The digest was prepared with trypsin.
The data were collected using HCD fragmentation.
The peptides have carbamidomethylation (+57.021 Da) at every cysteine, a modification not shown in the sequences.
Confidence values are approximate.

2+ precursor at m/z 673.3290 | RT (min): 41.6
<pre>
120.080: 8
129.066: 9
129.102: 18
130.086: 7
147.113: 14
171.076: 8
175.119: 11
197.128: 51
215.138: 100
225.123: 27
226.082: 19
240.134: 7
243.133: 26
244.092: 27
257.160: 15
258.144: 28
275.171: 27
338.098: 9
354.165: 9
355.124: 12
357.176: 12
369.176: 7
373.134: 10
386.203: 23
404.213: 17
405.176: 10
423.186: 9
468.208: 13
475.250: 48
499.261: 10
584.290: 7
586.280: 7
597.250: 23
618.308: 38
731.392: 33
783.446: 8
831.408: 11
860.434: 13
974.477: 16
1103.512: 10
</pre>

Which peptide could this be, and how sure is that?
ELENELDVEQK
Match probability: 99%

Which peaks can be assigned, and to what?
147.113 -> y1; 275.171 -> y2; 404.213 -> y3; 618.308 -> y5; 731.392 -> y6; 860.434 -> y7; 974.477 -> y8; 1103.512 -> y9; 243.133 -> b2; 129.102 -> y1-H2O; 130.086 -> y1-NH3; 257.160 -> y2-H2O; 258.144 -> y2-NH3; 386.203 -> y3-H2O; 225.123 -> b2-H2O; 354.165 -> b3-H2O; 468.208 -> b4-H2O; 597.250 -> b5-H2O; 215.138 -> a2; 226.082 -> int. EN-H2O; 244.092 -> int. EN; 355.124 -> int. ENE-H2O; 357.176 -> int. LEN; 373.134 -> int. ENE